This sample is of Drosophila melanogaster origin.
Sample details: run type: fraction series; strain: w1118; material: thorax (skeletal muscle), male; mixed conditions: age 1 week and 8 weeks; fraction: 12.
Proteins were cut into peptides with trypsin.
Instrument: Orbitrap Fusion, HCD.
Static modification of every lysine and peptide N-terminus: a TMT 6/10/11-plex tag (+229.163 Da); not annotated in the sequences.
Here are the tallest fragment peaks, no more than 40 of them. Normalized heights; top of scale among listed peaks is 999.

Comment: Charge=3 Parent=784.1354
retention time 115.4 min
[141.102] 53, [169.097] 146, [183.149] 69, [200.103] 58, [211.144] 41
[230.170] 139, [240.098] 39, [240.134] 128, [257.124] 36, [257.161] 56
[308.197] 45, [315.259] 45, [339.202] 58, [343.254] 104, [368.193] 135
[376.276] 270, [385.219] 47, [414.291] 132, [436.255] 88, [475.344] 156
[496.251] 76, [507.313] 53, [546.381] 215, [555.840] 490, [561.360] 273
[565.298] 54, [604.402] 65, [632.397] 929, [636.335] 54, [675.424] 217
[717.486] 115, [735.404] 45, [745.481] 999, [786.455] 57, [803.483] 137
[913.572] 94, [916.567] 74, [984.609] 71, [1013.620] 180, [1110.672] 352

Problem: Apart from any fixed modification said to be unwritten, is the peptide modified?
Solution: No, there is none to report.

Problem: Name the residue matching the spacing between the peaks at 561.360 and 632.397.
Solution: gap=71.037; residue=alanine (A); residue mass=71.037

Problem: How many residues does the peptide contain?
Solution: Peptide length = 18 residues.

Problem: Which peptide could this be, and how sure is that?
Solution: IAFAIPAAQQPPLQEAVK
Conf.: 0.99

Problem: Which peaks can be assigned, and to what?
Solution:
141.102  PA-CO internal
169.097  PA internal
183.149  IP-CO internal
200.103  AQ internal
211.144  IP internal
230.170  intact tag
240.134  PAA internal
257.124  QQ internal
308.197  PPL internal
315.259  a1+
339.202  PLQ internal
343.254  b1+
368.193  PAAQ internal
376.276  y1+
414.291  b2+
436.255  QPPL internal
475.344  y2+
496.251  PAAQQ internal
507.313  y7++
546.381  y3+
555.840  y8++
561.360  b3+
565.298  PPLQE internal
604.402  a4+
632.397  b4+
636.335  PPLQEA internal
675.424  y4+
717.486  a5+
745.481  b5+
786.455  y5-NH3+
803.483  y5+
913.572  b7+
916.567  y6+
984.609  b8+
1013.620  y7+
1110.672  y8+

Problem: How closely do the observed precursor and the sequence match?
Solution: The theoretical value, m/z 784.1348, yields a relative error of +0.8 ppm.